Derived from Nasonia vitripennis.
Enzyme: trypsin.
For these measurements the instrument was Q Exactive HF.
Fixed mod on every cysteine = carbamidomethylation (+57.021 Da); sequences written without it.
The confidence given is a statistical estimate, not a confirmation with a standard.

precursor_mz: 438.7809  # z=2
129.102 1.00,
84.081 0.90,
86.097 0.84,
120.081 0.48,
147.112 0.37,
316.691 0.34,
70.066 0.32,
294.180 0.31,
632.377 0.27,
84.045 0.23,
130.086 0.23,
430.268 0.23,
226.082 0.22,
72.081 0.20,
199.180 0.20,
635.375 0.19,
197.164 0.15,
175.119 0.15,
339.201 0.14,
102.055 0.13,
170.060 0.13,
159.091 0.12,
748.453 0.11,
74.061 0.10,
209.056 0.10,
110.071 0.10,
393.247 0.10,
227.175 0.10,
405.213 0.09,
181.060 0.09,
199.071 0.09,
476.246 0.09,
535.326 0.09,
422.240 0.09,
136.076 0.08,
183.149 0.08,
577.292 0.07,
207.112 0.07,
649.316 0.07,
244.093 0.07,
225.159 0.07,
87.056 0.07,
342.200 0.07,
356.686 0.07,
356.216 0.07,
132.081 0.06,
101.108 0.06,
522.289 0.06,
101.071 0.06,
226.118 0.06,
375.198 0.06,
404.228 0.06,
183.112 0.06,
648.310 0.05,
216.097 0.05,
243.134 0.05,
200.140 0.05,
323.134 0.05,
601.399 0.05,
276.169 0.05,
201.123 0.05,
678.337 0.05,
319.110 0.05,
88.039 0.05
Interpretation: KLLEVFK, high
Monoisotopic mass: 875.5480 Da
Precursor mass error: -0.9 ppm
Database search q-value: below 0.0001
Neutral mass: 875.547 Da
Residues whose order the peaks leave open: none
Peak assignments:
  72.081 immonium V
  84.045 immonium E-H2O
  84.081 immonium K-NH3
  86.097 immonium L/I
  101.108 a1+
  102.055 immonium E
  120.081 immonium F
  129.102 y1-H2O+
  130.086 y1-NH3+
  147.112 y1+
  225.159 b2-NH3+
  276.169 y2-H2O+
  294.180 y2+
  342.200 int LEV
  356.216 int LLE
  393.247 y3+
  430.268 precursor-NH3++
  522.289 y4+
  635.375 y5+
  748.453 y6+